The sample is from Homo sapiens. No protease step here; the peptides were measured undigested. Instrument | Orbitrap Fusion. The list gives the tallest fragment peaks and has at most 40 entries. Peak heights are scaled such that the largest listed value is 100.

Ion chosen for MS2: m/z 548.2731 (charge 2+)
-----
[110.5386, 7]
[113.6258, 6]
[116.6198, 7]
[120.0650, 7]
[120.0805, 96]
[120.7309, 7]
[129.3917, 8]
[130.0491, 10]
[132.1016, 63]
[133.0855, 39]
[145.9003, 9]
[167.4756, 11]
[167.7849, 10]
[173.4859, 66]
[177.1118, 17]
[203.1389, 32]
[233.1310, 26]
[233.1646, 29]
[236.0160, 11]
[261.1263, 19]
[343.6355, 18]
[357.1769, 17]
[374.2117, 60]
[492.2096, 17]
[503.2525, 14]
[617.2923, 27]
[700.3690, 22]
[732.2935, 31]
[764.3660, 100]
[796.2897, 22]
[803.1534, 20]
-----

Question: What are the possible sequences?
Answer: M[+15.9949]IIENFEAL (near certain)

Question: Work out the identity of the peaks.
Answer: {"764.3660": "b_6+", "120.0805": "imm(F)", "132.1016": "y_1+", "374.2117": "b_3+", "203.1389": "y_2+", "617.2923": "b_5+", "233.1310": "a_2+", "700.3690": "b_6-CH4SO+", "261.1263": "b_2+", "357.1769": "int IEN", "503.2525": "b_4+"}

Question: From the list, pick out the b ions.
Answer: b2, b3, b4, b5 and b6.